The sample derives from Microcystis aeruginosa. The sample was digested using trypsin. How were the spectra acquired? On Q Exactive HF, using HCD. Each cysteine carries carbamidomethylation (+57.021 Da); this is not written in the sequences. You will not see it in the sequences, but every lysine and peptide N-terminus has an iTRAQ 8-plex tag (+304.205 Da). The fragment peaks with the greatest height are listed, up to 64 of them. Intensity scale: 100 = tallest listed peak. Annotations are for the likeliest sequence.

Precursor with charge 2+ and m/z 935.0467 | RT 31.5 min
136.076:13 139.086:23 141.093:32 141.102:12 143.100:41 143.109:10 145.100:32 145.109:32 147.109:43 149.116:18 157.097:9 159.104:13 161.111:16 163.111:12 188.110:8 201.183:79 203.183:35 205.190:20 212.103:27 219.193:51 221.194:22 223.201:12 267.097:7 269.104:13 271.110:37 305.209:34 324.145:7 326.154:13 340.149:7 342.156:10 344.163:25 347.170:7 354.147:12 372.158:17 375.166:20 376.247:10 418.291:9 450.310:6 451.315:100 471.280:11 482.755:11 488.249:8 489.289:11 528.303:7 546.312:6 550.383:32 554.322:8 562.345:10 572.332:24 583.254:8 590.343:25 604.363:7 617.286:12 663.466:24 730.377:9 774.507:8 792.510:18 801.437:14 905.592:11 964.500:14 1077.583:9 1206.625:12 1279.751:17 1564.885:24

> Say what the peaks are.
- 451.32: y_1 +K
- 550.38: y_2 +V
- 663.47: y_3 +L
- 792.51: y_4 +E
- 905.59: y_5 +L
- 1279.75: y_8 +PNY
- 590.34: b_3 +PST
- 801.44: b_5 +PN
- 964.50: b_6 +Y
- 1077.58: b_7 +L
- 1206.63: b_8 +E
- 471.28: b_2-H2O
- 572.33: b_3-H2O
- 562.35: a_3
- 375.17: internal PNY
- 488.25: internal PNYL
- 617.29: internal PNYLE
- 730.38: internal PNYLEL
- 136.08: Imm-Y
- 305.21: whole tag

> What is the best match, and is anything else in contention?
PSTPNYLELVK
Assignment confidence: very high, 99%
Competing matches: none close

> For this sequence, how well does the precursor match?
Theoretical m/z 935.0507; mass error -4.3 ppm.